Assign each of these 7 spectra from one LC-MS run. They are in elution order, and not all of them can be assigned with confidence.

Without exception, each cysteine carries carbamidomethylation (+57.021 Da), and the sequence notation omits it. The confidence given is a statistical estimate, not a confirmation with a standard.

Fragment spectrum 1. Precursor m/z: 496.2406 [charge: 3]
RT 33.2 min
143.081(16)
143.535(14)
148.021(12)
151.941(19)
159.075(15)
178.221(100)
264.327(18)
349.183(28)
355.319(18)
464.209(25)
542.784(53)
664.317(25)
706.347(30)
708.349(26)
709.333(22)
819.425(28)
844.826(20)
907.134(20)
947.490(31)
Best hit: AAEMHQLK(+114.04)DSSR (confidence 99%)
Explained peaks: 542.784 [y8++], 947.490 [y7+], 706.347 [y5+], 349.183 [y3+], 819.425 [y6+], 708.349 [y11++], 464.209 [y4+], 664.317 [y10-NH3++], 143.081 [b2+]

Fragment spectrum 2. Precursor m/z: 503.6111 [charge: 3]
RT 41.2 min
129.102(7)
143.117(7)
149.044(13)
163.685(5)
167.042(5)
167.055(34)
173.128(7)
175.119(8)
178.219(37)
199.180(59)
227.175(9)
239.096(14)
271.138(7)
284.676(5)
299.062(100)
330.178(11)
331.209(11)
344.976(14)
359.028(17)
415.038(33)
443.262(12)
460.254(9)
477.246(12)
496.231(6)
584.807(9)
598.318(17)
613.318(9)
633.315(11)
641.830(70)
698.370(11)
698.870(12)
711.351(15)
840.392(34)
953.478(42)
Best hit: IISK(+114.04)IENHEGVR (confidence 99%)
Explained peaks: 641.830 [y10++], 199.180 [a2+], 953.478 [y8+], 840.392 [y7+], 598.318 [y9++], 711.351 [y6+], 443.262 [internal ISK(+114.04)], 698.870 [y11++ isotope], 477.246 [y8++], 633.315 [y10-NH3++], 698.370 [y11++], 331.209 [y3+], 330.178 [internal SK(+114.04)], 460.254 [y4+], 227.175 [b2+], 175.119 [y1+]

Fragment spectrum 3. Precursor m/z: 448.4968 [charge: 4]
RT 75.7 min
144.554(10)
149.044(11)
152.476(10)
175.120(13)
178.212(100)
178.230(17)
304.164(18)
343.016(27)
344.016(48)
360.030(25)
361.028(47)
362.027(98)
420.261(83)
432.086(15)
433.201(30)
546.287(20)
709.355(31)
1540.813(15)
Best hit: EK(+114.04)INELLKYIEER (confidence 60%); alternatively EKINELLK(+114.04)YIEER (confidence 30%)
Explained peaks (best match): 709.355 [y5+], 433.201 [y3+], 546.287 [y4+], 304.164 [y2+], 175.120 [y1+]

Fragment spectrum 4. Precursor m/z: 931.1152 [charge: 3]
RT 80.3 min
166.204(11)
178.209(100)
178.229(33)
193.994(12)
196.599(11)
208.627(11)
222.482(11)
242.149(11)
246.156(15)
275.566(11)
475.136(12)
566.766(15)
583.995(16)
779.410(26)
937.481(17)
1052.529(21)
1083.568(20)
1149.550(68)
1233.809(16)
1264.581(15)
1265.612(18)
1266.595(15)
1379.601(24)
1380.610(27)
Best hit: LQEK(+114.04)ELDLSELDDPDSAYLQEAR (confidence 90%)
Explained peaks: 1149.550 [y10+], 1380.610 [y12+ isotope], 779.410 [y6+], 1379.601 [y12+], 1083.568 [b8+], 937.481 [y8+], 1266.595 [y21-H2O++], 246.156 [y2+], 566.766 [y10-NH3++], 1264.581 [y11+], 242.149 [b2+]

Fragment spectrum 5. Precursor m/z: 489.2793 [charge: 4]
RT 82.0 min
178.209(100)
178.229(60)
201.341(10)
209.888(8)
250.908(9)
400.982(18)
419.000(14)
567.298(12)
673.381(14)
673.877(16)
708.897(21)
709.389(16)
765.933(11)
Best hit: VDLPLAVLSK(+114.04)MDINRR (confidence 60%); alternatively anything else (confidence 40%)
Explained peaks: 708.897 [y11++], 673.381 [y5+], 567.298 [y8++]

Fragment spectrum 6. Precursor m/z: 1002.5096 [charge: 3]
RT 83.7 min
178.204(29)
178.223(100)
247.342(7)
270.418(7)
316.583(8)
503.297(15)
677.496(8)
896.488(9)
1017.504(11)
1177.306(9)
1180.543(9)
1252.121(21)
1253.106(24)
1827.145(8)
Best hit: FIK(+114.04)PLSNAYHELAQVYSTNNPSELR (confidence 60%); alternatively anything else (confidence 40%)
Explained peaks: 1252.121 [y22++], 503.297 [b3+], 1017.504 [y9+], 1180.543 [y10+], 896.488 [b7-H2O+]

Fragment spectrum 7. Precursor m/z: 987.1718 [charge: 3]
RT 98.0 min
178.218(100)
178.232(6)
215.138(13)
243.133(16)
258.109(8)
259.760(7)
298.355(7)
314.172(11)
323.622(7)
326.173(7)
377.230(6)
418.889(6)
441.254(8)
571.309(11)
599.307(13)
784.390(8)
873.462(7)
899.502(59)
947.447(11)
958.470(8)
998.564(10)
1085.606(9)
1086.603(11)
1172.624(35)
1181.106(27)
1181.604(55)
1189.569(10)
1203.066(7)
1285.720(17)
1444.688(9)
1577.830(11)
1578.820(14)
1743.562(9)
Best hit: LEAEGVPEVSEK(+114.04)YEISSVPTFLFFK (confidence 90%)
Explained peaks: 899.502 [y7+], 1181.604 [y19++ isotope], 1172.624 [y10+], 1181.106 [y19++], 1285.720 [y11+], 243.133 [b2+], 1578.820 [y13+ isotope], 599.307 [b6+], 215.138 [a2+], 1086.603 [y9+ isotope], 571.309 [a6+], 314.172 [b3+], 1577.830 [y13+], 998.564 [y8+], 1085.606 [y9+], 441.254 [y3+], 258.109 [internal AEG], 784.390 [internal PEVSEK(+114.04)], 326.173 [internal VPE]

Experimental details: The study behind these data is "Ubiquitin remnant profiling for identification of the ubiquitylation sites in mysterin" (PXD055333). Derived from Homo sapiens. Conditions of this sample: strain: HEK293T; material: cells; genotype: mysterin ATPase mutant (K2426A/K2775A) overexpression; extract: K-ε-GG ubiquitin remnant peptide enrichment. Digested with trypsin. Precursors were fragmented using HCD; instrument: Orbitrap Fusion Lumos.